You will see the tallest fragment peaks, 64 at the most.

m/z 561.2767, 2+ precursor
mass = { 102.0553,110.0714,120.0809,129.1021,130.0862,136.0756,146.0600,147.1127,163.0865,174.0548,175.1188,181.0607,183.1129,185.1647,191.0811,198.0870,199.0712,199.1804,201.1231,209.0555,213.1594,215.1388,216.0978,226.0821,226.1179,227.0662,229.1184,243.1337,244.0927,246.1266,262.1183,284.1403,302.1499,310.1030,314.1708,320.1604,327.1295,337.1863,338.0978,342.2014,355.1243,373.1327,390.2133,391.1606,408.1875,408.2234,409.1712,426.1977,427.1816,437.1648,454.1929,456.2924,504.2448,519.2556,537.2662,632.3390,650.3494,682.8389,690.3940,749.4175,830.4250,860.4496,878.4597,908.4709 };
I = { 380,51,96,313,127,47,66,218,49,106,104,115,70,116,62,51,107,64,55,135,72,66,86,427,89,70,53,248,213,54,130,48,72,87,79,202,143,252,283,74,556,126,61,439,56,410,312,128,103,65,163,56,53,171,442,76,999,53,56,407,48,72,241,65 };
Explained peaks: 650.35 y5 | 355.12 b3-18 | 537.27 y4 | 391.16 internal EAW[Trp->Kynurenin] | 226.08 b2-18 | 408.22 y3 | 749.42 y6 | 102.06 a1 | 129.10 y1-18 | 337.19 y2 | 243.13 internal LE | 878.46 y7 | 147.11 y1 | 244.09 b2 | 320.16 y2-17 | 519.26 y4-18 | 454.19 b4-18 | 262.12 internal AW[Trp->Kynurenin] | 130.09 y1-17 | 373.13 b3 | 185.16 internal VL-28 | 216.10 a2 | 314.17 internal LEA | 632.34 y5-18 | 342.20 internal EVL | 213.16 internal VL | 860.45 y7-18 | 227.07 b2-17 | 215.14 internal LE-28 | 390.21 y3-18 | 201.12 internal EV-28 | 504.24 internal LEAW[Trp->Kynurenin] | 229.12 internal EV
Suggested sequence: ENEVLEAW[Trp->Kynurenin]K
Assignment confidence: 90%
Modifications: oxidation to kynurenine on W8
Molecular formula: C49H76N12O18
Calculated mass: 1120.5401 Da
Explained intensity: 72%
Bond coverage: 7 of 8
From protein: Spectrin beta chain, non-erythrocytic 1 (SPTBN1, Q01082)
Protein positions: 1886-1894
Precursor neutral mass: 1120.539 Da
Stretches of unproven order: E1-N2

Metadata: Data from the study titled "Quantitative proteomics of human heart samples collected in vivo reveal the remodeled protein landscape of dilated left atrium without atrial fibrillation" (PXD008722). The origin of the sample is Homo sapiens. Conditions of this sample: material: right atrium biopsy; clinical group: mitral valve regurgitation; fraction: 8. Digestion of the proteins employed trypsin. Instrument: Q Exactive; fragmentation: HCD.